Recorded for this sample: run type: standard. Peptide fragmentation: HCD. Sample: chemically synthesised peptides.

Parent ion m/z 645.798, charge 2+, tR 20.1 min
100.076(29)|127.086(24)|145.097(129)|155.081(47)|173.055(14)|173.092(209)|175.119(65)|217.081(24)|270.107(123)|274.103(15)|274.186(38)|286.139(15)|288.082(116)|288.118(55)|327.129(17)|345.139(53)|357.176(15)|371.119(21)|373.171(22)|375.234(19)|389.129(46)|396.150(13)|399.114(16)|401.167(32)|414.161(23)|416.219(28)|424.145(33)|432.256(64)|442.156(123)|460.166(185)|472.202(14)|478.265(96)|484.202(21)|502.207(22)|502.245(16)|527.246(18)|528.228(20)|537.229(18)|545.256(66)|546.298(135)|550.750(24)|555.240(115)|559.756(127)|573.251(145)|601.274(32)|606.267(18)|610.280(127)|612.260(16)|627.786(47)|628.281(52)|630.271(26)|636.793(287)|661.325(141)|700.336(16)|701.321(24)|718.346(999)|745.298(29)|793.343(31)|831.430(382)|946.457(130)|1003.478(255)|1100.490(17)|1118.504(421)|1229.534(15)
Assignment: ATDGDLGDNGTVR
Certainty: firm
Formula: C50H83N17O23 | Theoretical neutral mass: 1289.5848 Da | Explained intensity: 90% | Cleavages seen: 12 of 12 | Observed mass: 1289.581 Da | Residues the ladder does not order: none
Fragment ions:
y(1)+: 175.119
y(2)+: 274.186
y(3)+: 375.234
y(4)+: 432.256
y(5)+: 546.298
y(6)+: 661.325
y(7)+: 718.346
y(8)+: 831.430
y(8)++: 416.219
y(9)+: 946.457
y(10)+: 1003.478
y(10)++: 502.245
y(11)+: 1118.504
y(11)++: 559.756
y(12)++: 610.280
b(2)+: 173.092
b(3)+: 288.118
b(4)+: 345.139
b(5)+: 460.166
b(6)+: 573.251
b(7)+: 630.271
b(8)+: 745.298
y(7)-H2O+: 700.336
y(7)-NH3+: 701.321
y(11)-H2O+: 1100.490
y(11)-H2O++: 550.750
y(12)-H2O++: 601.274
b(2)-H2O+: 155.081
b(3)-H2O+: 270.107
b(4)-H2O+: 327.129
b(5)-H2O+: 442.156
b(6)-H2O+: 555.240
b(7)-H2O+: 612.260
a(2)+: 145.097
a(6)+: 545.256
precursor-H2O++: 636.793
int(DG): 173.055
int(TD): 217.081
int(TDG): 274.103
int(GDL): 286.139
int(DGD): 288.082
int(TDGD): 389.129
int(DGDL): 401.167